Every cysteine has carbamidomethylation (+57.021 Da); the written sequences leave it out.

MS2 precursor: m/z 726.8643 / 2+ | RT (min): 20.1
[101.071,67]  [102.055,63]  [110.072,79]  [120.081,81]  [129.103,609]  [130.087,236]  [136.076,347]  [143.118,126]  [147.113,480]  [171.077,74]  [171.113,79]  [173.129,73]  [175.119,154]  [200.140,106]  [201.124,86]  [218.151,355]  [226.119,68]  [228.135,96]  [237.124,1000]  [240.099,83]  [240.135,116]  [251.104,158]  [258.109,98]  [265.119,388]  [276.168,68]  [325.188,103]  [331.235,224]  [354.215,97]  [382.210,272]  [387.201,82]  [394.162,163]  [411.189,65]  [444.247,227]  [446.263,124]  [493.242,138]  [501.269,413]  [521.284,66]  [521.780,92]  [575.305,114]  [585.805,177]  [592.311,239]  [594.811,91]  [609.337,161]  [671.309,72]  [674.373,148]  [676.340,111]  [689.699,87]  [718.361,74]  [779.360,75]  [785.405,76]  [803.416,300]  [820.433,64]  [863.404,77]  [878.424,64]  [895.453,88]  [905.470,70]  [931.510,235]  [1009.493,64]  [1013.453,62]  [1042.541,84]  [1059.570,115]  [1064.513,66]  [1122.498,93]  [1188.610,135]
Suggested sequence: TYEQKEVEDLAK
Match confidence: confident
Molecular formula: C63H101N15O24
Calculated mass: 1451.7144 Da
Explained intensity: 63%
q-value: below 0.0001
Peak assignments: 101.071 imm. Q, 102.055 imm. E, 129.103 y1-18, 130.087 y1-17, 136.076 imm. Y, 147.113 y1, 200.140 y2-18, 201.124 y2-17, 218.151 y2, 237.124 a2, 240.099 int. EQ-18, 258.109 int. EQ, 265.119 b2, 331.235 y3, 394.162 b3, 446.263 y4, 521.284 y9-18(2+), 521.780 y9-17(2+), 575.305 y5, 585.805 y10-18(2+), 594.811 y10(2+), 674.373 y6, 676.340 y11(2+), 779.360 b6, 785.405 y7-18, 803.416 y7, 878.424 b7, 931.510 y8, 1042.541 y9-17, 1059.570 y9, 1122.498 b9, 1188.610 y10

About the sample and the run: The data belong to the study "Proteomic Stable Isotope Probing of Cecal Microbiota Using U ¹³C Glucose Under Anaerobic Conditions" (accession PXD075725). Conditions of this sample: organism: mouse cecal microbiota; treatment: 100% U-13C glucose labelling; medium: deoxygenated M9 medium with 0.3 g/L sodium thioglycolate; setting: anaerobic incubation. Protease for the digest: trypsin. How were the spectra acquired? On Orbitrap Fusion Lumos, using HCD.